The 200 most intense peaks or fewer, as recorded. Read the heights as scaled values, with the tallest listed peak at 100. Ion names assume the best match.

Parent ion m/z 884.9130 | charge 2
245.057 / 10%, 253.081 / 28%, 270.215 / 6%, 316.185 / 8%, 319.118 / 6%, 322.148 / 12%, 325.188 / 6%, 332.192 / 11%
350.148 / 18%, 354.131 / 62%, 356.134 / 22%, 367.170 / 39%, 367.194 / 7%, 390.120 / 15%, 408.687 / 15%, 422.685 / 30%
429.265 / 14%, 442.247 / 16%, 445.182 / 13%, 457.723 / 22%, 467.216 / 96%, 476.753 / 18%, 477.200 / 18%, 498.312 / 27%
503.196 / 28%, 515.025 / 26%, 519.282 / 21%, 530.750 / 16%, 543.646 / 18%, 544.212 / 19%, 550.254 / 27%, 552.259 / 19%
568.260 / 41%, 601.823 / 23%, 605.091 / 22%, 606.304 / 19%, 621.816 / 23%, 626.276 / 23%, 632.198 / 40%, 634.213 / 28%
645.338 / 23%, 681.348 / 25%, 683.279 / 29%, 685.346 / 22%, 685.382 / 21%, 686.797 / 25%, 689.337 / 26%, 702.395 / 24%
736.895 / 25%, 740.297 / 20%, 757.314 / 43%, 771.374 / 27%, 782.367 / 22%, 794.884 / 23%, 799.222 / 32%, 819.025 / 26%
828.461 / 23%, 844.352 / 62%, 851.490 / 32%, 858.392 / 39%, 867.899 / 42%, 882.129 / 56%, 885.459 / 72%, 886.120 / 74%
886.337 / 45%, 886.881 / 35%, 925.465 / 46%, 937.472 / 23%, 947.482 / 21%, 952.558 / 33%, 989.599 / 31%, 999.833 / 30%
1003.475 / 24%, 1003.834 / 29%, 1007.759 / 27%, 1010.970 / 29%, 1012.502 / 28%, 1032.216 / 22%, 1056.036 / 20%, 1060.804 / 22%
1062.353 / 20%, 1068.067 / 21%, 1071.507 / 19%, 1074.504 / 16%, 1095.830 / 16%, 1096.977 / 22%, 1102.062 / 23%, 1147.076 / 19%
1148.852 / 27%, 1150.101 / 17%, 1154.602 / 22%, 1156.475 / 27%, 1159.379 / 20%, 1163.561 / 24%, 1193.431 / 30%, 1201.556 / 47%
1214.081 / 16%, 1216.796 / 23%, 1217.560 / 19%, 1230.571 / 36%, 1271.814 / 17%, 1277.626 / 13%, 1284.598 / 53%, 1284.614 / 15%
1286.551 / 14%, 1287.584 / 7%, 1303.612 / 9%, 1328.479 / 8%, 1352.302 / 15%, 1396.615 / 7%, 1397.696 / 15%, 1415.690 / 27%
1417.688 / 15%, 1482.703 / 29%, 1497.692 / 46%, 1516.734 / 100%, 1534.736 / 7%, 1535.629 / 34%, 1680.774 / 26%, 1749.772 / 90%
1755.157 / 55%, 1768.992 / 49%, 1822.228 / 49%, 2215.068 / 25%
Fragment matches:
253.081: y(2) +SM[+15.9949]
354.131: y(3) +T
467.216: y(4) +I
568.260: y(5) +T
681.348: y(6) +L
925.465: y(8) +PF
1012.502: y(9) +S
757.314: b(6)
844.352: b(7) +S
422.685: b(7) 2+
1201.556: b(10) +PFL
1415.690: b(12) +TI
1516.734: b(13) +T
550.254: y(5)-H2O
740.297: b(6)-NH3
1284.598: b(11)-H2O
1397.696: b(12)-H2O
316.185: int. TIT
429.265: int. LTIT
544.212: int. HYEN
Suggested sequence: VHYENNSPFLTITSM[+15.9949] (0.99)
Explained intensity: 23% | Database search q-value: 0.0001 | From protein: Dolichyl-diphosphooligosaccharide--protein glycosyltransferase subunit 1 (Rpn1, Q91YQ5) | Neutral mass: 1767.811 Da | Order taken from the database: V1-N6, P8-F9, S14-M15

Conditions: Source species: Mus musculus. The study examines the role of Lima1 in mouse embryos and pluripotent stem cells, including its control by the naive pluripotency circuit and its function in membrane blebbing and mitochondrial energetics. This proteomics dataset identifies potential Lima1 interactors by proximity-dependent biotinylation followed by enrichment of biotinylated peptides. Proximity-biotinylated lysates (1 mg) digested with LysC/trypsin; biotinylated peptides enriched with anti-biotin antibody beads; C18 Stage tips; nanoElute C18 90 min gradient; timsTOF Pro positive mode PASEF. Sample details: treatment: proximity-dependent biotinylation of Lima1 interactors; extract: anti-biotin antibody enrichment of biotinylated peptides. Digested with trypsin. Spectra from timsTOF Pro. Peaks come from MaxQuant's processed lists, in which most multiply charged fragments are given as 1+.